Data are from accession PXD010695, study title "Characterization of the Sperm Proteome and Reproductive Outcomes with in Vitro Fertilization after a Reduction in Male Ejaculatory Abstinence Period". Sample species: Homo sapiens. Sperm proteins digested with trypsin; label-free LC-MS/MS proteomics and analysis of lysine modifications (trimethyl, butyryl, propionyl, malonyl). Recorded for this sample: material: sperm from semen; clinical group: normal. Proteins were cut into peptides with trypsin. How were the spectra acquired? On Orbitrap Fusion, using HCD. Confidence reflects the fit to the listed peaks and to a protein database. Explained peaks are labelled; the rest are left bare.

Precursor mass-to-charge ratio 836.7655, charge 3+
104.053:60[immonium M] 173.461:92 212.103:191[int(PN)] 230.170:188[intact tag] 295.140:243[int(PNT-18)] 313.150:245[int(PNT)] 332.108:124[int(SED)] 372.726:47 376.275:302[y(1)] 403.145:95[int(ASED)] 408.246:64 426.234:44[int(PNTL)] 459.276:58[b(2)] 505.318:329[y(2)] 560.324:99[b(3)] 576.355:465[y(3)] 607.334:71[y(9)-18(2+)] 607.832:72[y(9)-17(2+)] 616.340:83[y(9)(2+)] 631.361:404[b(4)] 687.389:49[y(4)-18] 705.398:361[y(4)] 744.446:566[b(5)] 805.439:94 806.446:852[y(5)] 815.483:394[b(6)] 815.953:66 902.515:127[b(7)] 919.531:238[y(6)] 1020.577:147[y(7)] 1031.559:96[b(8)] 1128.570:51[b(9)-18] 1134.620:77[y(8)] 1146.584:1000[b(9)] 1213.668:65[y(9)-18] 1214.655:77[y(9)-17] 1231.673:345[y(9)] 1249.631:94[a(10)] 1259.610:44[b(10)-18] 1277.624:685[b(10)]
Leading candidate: [TMT6plex]-TQTAIASEDMPNTLTEAEK[TMT6plex]
Conf.: high
Alternatives: none in contention
Mods: a TMT 6/10/11-plex tag on the N-terminus and a TMT 6/10/11-plex tag on K19; Molecular formula: C100[13C]8H180N24[15N]2O39S; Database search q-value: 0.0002; Source protein: Spectrin beta chain, non-erythrocytic 1 (SPTBN1, Q01082); Location: 1081-1099